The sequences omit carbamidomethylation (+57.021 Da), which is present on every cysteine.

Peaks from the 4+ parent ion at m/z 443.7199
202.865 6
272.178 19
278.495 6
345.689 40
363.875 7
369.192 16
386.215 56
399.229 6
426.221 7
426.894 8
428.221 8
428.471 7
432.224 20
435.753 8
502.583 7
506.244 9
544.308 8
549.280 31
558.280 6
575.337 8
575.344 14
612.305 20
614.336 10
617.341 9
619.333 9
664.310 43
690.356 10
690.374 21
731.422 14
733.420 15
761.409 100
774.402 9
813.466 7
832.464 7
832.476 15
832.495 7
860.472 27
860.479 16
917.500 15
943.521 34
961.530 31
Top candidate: ALRPHDAVTM(ox)DYNPR
Probability: 0.99
PTMs: oxidation on M10; Molecular formula: C75H118N24O24S; Theoretical neutral mass: 1770.8472 Da; Precursor error: +1.9 ppm; Share of listed intensity explained: 61%; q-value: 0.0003; Stretches of unproven order: A1-H5, N13-R15
Marked peaks:
| m/z | ion |
|---|---|
| 761.409 | b7 |
| 386.215 | y3 |
| 664.310 | y5 |
| 345.689 | b6++ |
| 943.521 | b9-H2O |
| 549.280 | y4 |
| 961.530 | b9 |
| 860.472 | b8 |
| 690.374 | b6 |
| 612.305 | b11++ |
| 369.192 | y3-NH3 |
| 575.344 | b5 |

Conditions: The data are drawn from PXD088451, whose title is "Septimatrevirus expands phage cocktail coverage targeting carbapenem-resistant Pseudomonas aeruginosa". The digest was prepared with trypsin. The data come from timsTOF HT.